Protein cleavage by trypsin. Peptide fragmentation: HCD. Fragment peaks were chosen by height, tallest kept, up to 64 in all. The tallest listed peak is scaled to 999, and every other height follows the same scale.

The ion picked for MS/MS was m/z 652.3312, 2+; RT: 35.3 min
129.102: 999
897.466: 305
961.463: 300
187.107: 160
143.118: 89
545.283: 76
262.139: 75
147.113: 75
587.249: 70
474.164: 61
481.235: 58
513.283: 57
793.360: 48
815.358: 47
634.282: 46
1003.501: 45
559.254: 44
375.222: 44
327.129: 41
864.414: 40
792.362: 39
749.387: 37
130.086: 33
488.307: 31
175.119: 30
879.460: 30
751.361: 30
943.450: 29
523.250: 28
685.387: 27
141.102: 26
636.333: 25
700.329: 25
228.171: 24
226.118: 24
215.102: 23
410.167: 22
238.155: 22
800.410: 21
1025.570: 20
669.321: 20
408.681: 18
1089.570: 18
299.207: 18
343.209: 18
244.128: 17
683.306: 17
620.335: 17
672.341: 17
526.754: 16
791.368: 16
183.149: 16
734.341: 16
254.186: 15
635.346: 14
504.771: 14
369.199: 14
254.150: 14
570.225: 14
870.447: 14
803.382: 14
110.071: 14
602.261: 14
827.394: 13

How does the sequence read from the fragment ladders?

Precursor: m/z 652.3312; charge: 2+; neutral mass: 1302.648 Da.

The y ions, taken from the C-terminus, build up from water plus a proton (19.018):
y1 147.113: +128.095 = K
y2 262.139: +115.026 = D
y3 375.222: +113.083 = L/I
y4 488.307: +113.085 = L/I
y5 635.346: +147.039 = M(+15.99)
y6 749.387: +114.041 = N
y7 864.414: +115.027 = D
y8 961.463: +97.049 = P
Subtracting the last y ion from MH+: 342.19 = possibly R + W (order not shown)

The b ladder begins at 1.007 (a proton) and is read from the N-terminus:
b2 215.102: +214.095 = possibly D + V (order not shown)
b(n) 669.321: +454.219 = a gap of unknown composition

Between the cleavages of b 215.102 and y 961.463, by the precursor mass: 128.10 = K

So far the sequence reads [214.095 Da]KPDNM(+15.99)LLDK, with masses in place of the unread parts. Any L could be I.

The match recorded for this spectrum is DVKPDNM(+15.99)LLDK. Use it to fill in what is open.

The gap of 214.095 is DV, calculated 214.095.
The whole peptide comes to 1302.649 Da, against 1302.648 measured.

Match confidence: almost certain
Annotated peaks: 147.113 y1, 262.139 y2, 375.222 y3, 488.307 y4, 635.346 y5, 749.387 y6, 864.414 y7, 961.463 y8, 481.235 y8 2+, 545.283 y9 2+, 215.102 b2, 669.321 b6, 408.681 b7 2+, 129.102 y1-H2O, 130.086 y1-NH3, 244.128 y2-H2O, 685.387 y6-CH4SO, 800.410 y7-CH4SO, 897.466 y8-CH4SO, 943.450 y8-H2O, 513.283 y9-CH4SO 2+, 187.107 a2, 620.335 prec-CH4SO 2+, 327.129 internal PDN, 474.164 internal PDNM(+15.99), 587.249 internal PDNM(+15.99)L, 700.329 internal PDNM(+15.99)LL